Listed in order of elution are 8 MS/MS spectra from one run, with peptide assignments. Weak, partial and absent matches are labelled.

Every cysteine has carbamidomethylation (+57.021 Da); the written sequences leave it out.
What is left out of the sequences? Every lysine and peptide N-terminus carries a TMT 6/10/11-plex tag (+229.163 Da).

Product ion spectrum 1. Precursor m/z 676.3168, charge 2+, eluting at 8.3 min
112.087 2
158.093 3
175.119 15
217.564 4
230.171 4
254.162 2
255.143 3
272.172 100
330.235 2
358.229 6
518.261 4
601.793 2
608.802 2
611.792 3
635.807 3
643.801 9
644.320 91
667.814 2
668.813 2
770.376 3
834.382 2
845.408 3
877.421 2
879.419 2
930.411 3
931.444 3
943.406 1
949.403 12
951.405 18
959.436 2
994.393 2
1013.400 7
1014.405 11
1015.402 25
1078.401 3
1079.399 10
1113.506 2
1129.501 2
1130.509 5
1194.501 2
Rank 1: QCPTENM[Oxidation]AR, probable
PTMs: oxidation on M7; Share of listed intensity explained: 38%; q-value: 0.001
Annotated peaks:
y1 175.119
y7 834.382
y8 994.393
b1 358.229
b2 518.261
b5 845.408
b6 959.436
y1-NH3 158.093
y7-CH4SO 770.376
y8-CH4SO 930.411
a1 330.235
precursor-CH4SO^2 644.320
precursor-NH3^2 667.814
imm. R-NH3 112.087
whole tag 230.171

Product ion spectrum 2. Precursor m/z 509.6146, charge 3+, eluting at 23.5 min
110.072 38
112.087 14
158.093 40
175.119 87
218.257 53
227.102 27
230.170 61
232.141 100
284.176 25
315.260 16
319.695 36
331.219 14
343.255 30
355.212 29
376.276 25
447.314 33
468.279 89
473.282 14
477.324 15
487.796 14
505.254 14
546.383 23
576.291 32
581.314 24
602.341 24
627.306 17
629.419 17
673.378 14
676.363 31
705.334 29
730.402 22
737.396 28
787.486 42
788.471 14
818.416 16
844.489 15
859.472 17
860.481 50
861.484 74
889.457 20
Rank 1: THVAALEACAVR, confident
PTMs: only the fixed ones; Share of listed intensity explained: 42%; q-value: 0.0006; Source protein: Octanoyl-[acyl-carrier-protein]:protein N-octanoyltransferase LIPT2, mitochondrial (Lipt2, A6I6L6); Location: 114-125
Annotated peaks:
y1 175.119
y4 505.254
y5 576.291
y6 705.334
y7 818.416
y8 889.457
b1 331.219
b2 468.279
b3^2 284.176
b4^2 319.695
b5^2 355.212
y1-NH3 158.093
imm. H 110.072
imm. R-NH3 112.087
whole tag 230.170

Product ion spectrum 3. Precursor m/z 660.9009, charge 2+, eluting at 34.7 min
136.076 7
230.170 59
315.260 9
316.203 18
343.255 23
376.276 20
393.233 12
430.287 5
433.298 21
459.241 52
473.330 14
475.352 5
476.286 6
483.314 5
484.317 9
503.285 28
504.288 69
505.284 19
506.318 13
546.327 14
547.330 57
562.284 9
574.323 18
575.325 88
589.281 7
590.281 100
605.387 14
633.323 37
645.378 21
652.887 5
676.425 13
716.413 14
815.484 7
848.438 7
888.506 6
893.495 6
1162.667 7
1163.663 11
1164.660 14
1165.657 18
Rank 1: YLVAPDGK, confident
PTMs: only the fixed ones; Share of listed intensity explained: 24%; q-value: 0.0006; Source protein: Glutathione peroxidase (Gpx7, A0A8I6ARN0); Location: 146-153
Annotated peaks:
y1 376.276
y2 433.298
y4 645.378
y5 716.413
y6 815.484
b1 393.233
b2 506.318
b3 605.387
b4 676.425
b6 888.506
imm. Y 136.076
whole tag 230.170

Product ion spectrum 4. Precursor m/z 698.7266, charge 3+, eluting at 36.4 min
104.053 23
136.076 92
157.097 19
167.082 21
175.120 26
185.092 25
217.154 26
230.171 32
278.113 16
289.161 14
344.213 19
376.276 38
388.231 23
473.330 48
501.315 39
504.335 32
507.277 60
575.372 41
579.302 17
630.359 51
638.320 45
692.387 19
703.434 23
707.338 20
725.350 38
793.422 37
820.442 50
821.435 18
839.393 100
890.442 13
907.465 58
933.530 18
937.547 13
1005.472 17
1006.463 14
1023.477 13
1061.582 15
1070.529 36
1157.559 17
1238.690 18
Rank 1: EGYLQIGATTQQAQK, confident
PTMs: only the fixed ones; Share of listed intensity explained: 30%; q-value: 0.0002
Annotated peaks:
y1 376.276
y2 504.335
y3 575.372
y4 703.434
b3 579.302
b4 692.387
b5 820.442
b6 933.530
b8 1061.582
imm. Y 136.076
whole tag 230.171

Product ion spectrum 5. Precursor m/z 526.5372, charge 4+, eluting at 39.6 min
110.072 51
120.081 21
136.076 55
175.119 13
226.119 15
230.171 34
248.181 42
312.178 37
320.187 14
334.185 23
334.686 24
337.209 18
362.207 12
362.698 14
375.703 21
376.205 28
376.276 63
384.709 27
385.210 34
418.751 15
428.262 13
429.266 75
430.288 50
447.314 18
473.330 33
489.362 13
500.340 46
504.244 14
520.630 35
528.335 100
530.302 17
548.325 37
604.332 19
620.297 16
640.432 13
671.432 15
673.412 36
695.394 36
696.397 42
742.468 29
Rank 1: NCIPQYTLGHWQK, possible
Annotated peaks:
y1 376.276
b2 504.244
imm. H 110.072
imm. Y 136.076
whole tag 230.171

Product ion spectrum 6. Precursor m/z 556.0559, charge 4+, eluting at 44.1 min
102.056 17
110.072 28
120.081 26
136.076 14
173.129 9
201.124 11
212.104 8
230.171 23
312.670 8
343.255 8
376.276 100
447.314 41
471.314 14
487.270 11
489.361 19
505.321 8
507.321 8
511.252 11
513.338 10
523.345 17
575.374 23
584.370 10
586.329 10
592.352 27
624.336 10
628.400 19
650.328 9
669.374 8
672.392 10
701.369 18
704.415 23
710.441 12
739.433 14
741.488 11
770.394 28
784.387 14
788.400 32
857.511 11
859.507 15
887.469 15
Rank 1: LQDDSVETVTSIEQAK, confident
PTMs: only the fixed ones; Share of listed intensity explained: 51%; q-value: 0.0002; Source protein: Protein farnesyltransferase subunit beta (Fntb, Q02293); Location: 35-50
Annotated peaks:
y1 376.276
y2 447.314
y3 575.374
y4 704.415
b1 343.255
b2 471.314
b4 701.369
b5 788.400
b6 887.469
b5-H2O 770.394
internal-TV-CO 173.129
internal-TV 201.124
imm. E 102.056
whole tag 230.171

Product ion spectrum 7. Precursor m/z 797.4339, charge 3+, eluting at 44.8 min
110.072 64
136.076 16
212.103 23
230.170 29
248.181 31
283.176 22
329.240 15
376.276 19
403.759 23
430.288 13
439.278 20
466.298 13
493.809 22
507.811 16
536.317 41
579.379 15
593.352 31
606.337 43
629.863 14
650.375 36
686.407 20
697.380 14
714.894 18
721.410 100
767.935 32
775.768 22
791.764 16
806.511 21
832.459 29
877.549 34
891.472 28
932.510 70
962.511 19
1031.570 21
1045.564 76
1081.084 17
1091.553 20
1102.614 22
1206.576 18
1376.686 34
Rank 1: VHLLNAHGLDEAGIDGGGIFR, confident
PTMs: only the fixed ones; Share of listed intensity explained: 46%; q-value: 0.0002
Annotated peaks:
y6 606.337
y9 891.472
y10 962.511
y11 1091.553
y12 1206.576
y14 1376.686
b1 329.240
b2 466.298
b3 579.379
b5 806.511
b5^2 403.759
b6 877.549
b6^2 439.278
b7^2 507.811
b8^2 536.317
b10^2 650.375
b11^2 714.894
precursor-NH3^3 791.764
imm. H 110.072
whole tag 230.170

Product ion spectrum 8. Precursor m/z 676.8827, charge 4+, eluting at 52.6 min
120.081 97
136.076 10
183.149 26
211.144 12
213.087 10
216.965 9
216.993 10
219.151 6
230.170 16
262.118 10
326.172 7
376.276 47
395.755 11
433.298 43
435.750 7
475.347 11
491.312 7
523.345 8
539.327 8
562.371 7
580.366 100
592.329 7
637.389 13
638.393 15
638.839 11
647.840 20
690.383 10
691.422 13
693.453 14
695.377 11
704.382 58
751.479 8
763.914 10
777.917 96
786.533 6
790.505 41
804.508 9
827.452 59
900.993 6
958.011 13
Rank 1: DKETGMSSLFVFNPIFGK, confident
PTMs: only the fixed ones; Share of listed intensity explained: 78%; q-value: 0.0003; Source protein: ER membrane protein complex subunit 1 (Emc1, A0A8I5ZYA8); Location: 596-613
Annotated peaks:
y1 376.276
y2 433.298
y3 580.366
y4 693.453
y5 790.505
y5^2 395.755
b8^2 647.840
b9^2 704.382
b10^2 777.917
b11^2 827.452
b12^2 900.993
b13^2 958.011
b8-H2O^2 638.839
b9-H2O^2 695.377
internal-PI-CO 183.149
internal-PI 211.144
internal-FN 262.118
imm. F 120.081
whole tag 230.170

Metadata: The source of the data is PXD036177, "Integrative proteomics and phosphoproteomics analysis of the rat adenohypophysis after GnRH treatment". The sample analysed here came from Rattus norvegicus. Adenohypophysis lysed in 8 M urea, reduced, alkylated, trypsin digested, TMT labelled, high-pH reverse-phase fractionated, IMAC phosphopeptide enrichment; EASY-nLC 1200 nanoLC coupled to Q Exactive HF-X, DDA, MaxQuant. Sample conditions: material: adenohypophysis; multiplexed conditions: negative control and GnRH (gonadorelin) treated. For digestion, trypsin was used. The method of fragmentation was HCD.